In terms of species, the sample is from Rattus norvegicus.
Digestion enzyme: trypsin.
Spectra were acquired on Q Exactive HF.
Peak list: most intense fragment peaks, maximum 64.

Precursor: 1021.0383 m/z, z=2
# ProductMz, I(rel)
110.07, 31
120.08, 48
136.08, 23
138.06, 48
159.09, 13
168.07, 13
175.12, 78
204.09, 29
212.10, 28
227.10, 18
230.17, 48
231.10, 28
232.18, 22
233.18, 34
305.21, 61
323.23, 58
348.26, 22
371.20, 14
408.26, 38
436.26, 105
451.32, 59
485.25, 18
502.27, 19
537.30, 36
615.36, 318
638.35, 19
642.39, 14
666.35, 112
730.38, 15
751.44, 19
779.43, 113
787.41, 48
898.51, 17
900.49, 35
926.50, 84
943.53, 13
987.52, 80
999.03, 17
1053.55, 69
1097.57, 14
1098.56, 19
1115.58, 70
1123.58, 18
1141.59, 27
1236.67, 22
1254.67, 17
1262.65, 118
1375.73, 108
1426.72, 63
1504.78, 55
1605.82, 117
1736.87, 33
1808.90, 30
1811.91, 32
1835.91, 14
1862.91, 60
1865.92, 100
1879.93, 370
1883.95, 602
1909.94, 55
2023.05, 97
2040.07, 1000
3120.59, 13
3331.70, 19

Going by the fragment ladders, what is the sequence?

The precursor has m/z 1021.0383 and charge 2+, which gives a neutral mass of 2040.062 Da.

Series: y; read from: C-terminus; start: water plus a proton (19.018):
y1 175.12: +156.10 = R
y? 502.27: +327.15 = an unresolved gap
y? 615.36: +113.09 = L/I
y? 730.38: +115.02 = D
y? 787.41: +57.03 = G
y? 900.49: +113.08 = L/I
y? 987.52: +87.03 = S
y? 1115.58: +128.06 = Q
y? 1262.65: +147.07 = F
y? 1375.73: +113.08 = L/I
y? 1504.78: +129.05 = E
y? 1605.82: +101.04 = T
Whole peptide (MH+) minus the last y ion: 435.25 = M with the terminal +304.21

b ladder, starting at 1.007 for a proton, read from the N-terminus:
b1 436.26: +435.25 = M with the terminal +304.21
b2 537.30: +101.04 = T
b3 666.35: +129.05 = E
b4 779.43: +113.08 = L/I
b5 926.50: +147.07 = F
b7 1141.59: +215.09 = a mass that would fit N + T, or Q + S
b8 1254.67: +113.08 = L/I
b10 1426.72: +172.05 = a mass that would fit D + G

What the steps support is [+304.2071]-MTELFQSLGDL{327.15}R; they leave the rest open. L is written for L/I.

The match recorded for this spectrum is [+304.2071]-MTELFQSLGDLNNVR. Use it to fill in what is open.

The gap of 327.15 is NNV, calculated 327.154.
Calculated mass 2040.063 Da; observed 2040.062 Da.

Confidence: 99%
Marked peaks: 120.08 immonium F, 175.12 y1, 305.21 cleaved tag, 371.20 y3-NH3, 408.26 a1, 436.26 b1, 485.25 y4-NH3, 502.27 y4, 537.30 b2, 615.36 y5, 638.35 a3, 666.35 b3, 730.38 y6, 751.44 a4, 779.43 b4, 787.41 y7, 898.51 a5, 900.49 y8, 926.50 b5, 987.52 y9, 1097.57 y10-H2O, 1098.56 y10-NH3, 1115.58 y10, 1123.58 b7-H2O, 1141.59 b7, 1236.67 b8-H2O, 1254.67 b8, 1262.65 y11, 1375.73 y12, 1426.72 b10, 1504.78 y13, 1605.82 y14